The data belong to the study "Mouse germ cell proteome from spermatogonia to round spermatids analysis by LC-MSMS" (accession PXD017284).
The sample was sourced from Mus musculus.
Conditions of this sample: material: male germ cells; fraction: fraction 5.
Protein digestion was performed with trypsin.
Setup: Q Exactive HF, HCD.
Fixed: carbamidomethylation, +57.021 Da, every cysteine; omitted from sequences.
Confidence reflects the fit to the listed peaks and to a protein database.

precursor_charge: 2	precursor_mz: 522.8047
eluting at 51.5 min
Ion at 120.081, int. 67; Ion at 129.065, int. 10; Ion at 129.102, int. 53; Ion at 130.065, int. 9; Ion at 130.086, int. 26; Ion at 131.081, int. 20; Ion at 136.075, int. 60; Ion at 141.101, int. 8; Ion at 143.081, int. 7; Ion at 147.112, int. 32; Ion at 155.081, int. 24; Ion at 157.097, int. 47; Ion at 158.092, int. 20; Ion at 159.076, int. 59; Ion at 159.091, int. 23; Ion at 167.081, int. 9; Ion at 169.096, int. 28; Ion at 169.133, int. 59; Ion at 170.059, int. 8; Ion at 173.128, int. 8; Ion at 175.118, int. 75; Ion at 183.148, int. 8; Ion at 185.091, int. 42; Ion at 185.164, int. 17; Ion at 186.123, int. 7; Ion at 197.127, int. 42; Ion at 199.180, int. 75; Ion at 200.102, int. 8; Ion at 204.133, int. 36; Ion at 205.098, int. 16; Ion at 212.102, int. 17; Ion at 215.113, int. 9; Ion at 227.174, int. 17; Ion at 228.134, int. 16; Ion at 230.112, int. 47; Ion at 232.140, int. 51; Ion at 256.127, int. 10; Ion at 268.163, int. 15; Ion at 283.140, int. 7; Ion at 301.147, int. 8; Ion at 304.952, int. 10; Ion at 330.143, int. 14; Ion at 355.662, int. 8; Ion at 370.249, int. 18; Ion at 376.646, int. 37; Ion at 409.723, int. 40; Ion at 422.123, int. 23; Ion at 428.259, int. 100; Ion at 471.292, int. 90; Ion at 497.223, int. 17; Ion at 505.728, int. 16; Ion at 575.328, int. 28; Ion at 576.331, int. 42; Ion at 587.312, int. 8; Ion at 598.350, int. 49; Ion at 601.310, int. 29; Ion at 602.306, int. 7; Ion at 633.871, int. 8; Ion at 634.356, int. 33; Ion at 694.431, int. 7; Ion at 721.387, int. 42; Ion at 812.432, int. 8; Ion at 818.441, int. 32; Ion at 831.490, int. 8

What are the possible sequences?
LLPSYPGIGK, probability 0.99

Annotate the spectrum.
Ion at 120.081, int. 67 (?); Ion at 129.065, int. 10 (?); Ion at 129.102, int. 53 (y1-18); Ion at 130.065, int. 9 (?); Ion at 130.086, int. 26 (y1-17); Ion at 131.081, int. 20 (?); Ion at 136.075, int. 60 (imm Y); Ion at 141.101, int. 8 (?); Ion at 143.081, int. 7 (?); Ion at 147.112, int. 32 (y1); Ion at 155.081, int. 24 (?); Ion at 157.097, int. 47 (?); Ion at 158.092, int. 20 (?); Ion at 159.076, int. 59 (?); Ion at 159.091, int. 23 (?); Ion at 167.081, int. 9 (?); Ion at 169.096, int. 28 (?); Ion at 169.133, int. 59 (?); Ion at 170.059, int. 8 (?); Ion at 173.128, int. 8 (?); Ion at 175.118, int. 75 (?); Ion at 183.148, int. 8 (?); Ion at 185.091, int. 42 (?); Ion at 185.164, int. 17 (?); Ion at 186.123, int. 7 (y2-18); Ion at 197.127, int. 42 (?); Ion at 199.180, int. 75 (a2); Ion at 200.102, int. 8 (?); Ion at 204.133, int. 36 (y2); Ion at 205.098, int. 16 (?); Ion at 212.102, int. 17 (?); Ion at 215.113, int. 9 (?); Ion at 227.174, int. 17 (b2); Ion at 228.134, int. 16 (int(GIG)); Ion at 230.112, int. 47 (?); Ion at 232.140, int. 51 (?); Ion at 256.127, int. 10 (?); Ion at 268.163, int. 15 (?); Ion at 283.140, int. 7 (?); Ion at 301.147, int. 8 (?); Ion at 304.952, int. 10 (?); Ion at 330.143, int. 14 (?); Ion at 355.662, int. 8 (?); Ion at 370.249, int. 18 (?); Ion at 376.646, int. 37 (?); Ion at 409.723, int. 40 (y8^2); Ion at 422.123, int. 23 (?); Ion at 428.259, int. 100 (?); Ion at 471.292, int. 90 (y5); Ion at 497.223, int. 17 (?); Ion at 505.728, int. 16 (?); Ion at 575.328, int. 28 (?); Ion at 576.331, int. 42 (?); Ion at 587.312, int. 8 (?); Ion at 598.350, int. 49 (?); Ion at 601.310, int. 29 (?); Ion at 602.306, int. 7 (?); Ion at 633.871, int. 8 (?); Ion at 634.356, int. 33 (y6); Ion at 694.431, int. 7 (?); Ion at 721.387, int. 42 (y7); Ion at 812.432, int. 8 (?); Ion at 818.441, int. 32 (y8); Ion at 831.490, int. 8 (?)